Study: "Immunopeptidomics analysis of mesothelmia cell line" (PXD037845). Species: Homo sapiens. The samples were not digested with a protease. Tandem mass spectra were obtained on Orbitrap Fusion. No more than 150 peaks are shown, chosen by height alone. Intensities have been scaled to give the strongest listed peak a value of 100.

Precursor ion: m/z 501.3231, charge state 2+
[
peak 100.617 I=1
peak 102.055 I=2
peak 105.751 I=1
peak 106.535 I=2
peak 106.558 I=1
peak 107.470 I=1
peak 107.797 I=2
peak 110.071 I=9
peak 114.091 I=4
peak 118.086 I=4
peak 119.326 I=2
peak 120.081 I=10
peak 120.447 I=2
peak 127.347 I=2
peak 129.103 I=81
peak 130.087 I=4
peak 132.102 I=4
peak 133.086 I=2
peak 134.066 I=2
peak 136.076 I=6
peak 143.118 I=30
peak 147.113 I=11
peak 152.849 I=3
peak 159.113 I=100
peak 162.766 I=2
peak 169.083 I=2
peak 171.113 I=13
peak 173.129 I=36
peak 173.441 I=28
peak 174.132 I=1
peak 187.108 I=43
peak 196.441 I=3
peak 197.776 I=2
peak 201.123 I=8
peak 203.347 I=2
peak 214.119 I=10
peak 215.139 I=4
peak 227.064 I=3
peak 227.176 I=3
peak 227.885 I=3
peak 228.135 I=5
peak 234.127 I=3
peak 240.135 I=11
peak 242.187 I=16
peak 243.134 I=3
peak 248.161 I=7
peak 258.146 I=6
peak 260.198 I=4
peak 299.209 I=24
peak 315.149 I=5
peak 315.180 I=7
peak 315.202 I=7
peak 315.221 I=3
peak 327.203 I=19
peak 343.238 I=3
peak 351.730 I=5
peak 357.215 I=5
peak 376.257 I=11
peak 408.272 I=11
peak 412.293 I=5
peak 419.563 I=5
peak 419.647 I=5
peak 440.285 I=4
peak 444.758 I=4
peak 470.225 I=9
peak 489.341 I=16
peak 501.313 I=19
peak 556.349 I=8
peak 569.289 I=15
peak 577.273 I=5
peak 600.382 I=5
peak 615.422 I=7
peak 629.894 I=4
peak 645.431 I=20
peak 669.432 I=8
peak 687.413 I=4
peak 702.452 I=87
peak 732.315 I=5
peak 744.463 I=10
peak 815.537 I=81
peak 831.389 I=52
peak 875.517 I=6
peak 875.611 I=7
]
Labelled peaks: 129.103: y1-H2O, 130.087: y1-NH3, 143.118: int LG-CO, 147.113: y1, 159.113: a2, 171.113: int LG, 187.108: b2, 214.119: int GGV, 228.135: int LGG, 242.187: int LK, 248.161: y2, 327.203: int VLGG, 351.730: y7²⁺, 357.215: b4, 376.257: y3, 408.272: y8²⁺, 489.341: y4, 645.431: y6, 702.452: y7, 815.537: y8
Plausible peptides: {"SVLGGVLKTK": "secure, 99%"}
Formula: C45H84N12O13; Calculated mass: 1000.6281 Da; Error: +3.6 ppm; Protein match: E3 ubiquitin-protein ligase RNF169 (RNF169, Q8NCN4); Protein positions: 581-590